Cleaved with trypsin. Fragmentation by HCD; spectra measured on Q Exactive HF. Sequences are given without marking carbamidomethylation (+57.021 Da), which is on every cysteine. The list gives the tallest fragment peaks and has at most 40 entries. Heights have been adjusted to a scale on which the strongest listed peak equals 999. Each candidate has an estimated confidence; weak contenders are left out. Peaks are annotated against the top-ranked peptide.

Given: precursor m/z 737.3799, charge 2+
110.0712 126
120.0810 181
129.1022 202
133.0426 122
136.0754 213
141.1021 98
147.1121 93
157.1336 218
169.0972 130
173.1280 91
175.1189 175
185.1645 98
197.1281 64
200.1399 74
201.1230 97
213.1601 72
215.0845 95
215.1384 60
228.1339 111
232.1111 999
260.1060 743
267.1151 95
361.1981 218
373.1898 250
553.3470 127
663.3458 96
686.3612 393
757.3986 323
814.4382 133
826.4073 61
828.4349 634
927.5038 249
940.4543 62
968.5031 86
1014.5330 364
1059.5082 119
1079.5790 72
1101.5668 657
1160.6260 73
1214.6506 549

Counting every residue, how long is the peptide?
A total of 13 residues.

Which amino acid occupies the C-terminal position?
Arginine, written R.

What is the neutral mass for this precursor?
1472.745 Da; that is (m/z − 1.00728) times 2.

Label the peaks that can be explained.
y1+ +R at 175.1189 | y2+ +W at 361.1981 | y5+ +PVE at 686.3612 | y6+ +A at 757.3986 | y7+ +A at 828.4349 | y8+ +V at 927.5038 | y9+ +S at 1014.5330 | y10+ +S at 1101.5668 | y11+ +L at 1214.6506 | b2+ +CV at 260.1060 | b3+ +L at 373.1898 | a1+ at 133.0426 | a2+ at 232.1111 | int AP-CO at 141.1021 | int AP at 169.0972 | int LS-CO at 173.1280 | int VL-CO at 185.1645 | int PV at 197.1281 | int LS at 201.1230 | int VL at 213.1601

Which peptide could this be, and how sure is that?
CVLSSVAAPVEWR
ID confidence: very high, 99%
Could also be: -

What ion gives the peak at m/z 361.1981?
The ion y2+ accounts for m/z 361.1981: the last 2 residues (WR), charge 1+.

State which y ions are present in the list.
y1, y2, y5, y6, y7, y8, y9, y10 and y11.